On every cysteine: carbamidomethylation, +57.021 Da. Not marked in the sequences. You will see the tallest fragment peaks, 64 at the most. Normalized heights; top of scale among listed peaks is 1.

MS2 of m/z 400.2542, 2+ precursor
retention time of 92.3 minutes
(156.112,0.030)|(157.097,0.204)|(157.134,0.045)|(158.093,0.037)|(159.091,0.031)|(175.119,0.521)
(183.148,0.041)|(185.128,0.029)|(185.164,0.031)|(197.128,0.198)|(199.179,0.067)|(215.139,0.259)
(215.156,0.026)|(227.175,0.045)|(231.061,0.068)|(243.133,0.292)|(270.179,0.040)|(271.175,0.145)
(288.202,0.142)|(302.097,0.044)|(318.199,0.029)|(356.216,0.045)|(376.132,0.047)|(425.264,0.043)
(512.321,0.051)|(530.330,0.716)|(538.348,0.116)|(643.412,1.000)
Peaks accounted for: b2 (157.097), y1-NH3 (158.093), y1 (175.119), LI-CO internal (199.179), LE-CO internal (215.139), LI internal (227.175), LE internal (243.133), b3 (270.179), y2-NH3 (271.175), y2 (288.202), LEL internal (356.216), y4-H2O (512.321), y4 (530.330), y5 (643.412)
Leading candidate: GVLELIR
Confidence in the match: secure, 98%
Formula: C36H66N10O10
Monoisotopic mass: 798.4963 Da
Backbone bonds with an ion: 4 of 6
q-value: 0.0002
Source protein: Transcriptional regulator, DeoR family (SPO0707, Q5LVJ4)
Stretches of unproven order: G1-V2, E4-L5

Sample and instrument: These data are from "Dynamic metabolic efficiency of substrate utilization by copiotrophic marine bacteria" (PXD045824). Species in the dataset: Alteromonas macleodii and Ruegeria pomeroyi DSS-3. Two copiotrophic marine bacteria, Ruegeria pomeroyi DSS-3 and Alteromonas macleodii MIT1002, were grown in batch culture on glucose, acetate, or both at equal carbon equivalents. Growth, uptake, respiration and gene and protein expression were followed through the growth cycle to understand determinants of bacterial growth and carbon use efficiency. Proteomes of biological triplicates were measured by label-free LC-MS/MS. Protein extracts, tryptic digest; trap and C18 Reprosil-Gold nanoLC column, 190 min formic acid/acetonitrile gradient; Orbitrap Fusion, orbitrap MS1 at 240000 resolution, data-dependent ion-trap MS/MS, label-free. Sample details: strain: DSS-3; material: cells; medium: acetate. Proteolysis was carried out with trypsin. The peptides were measured on Orbitrap Fusion.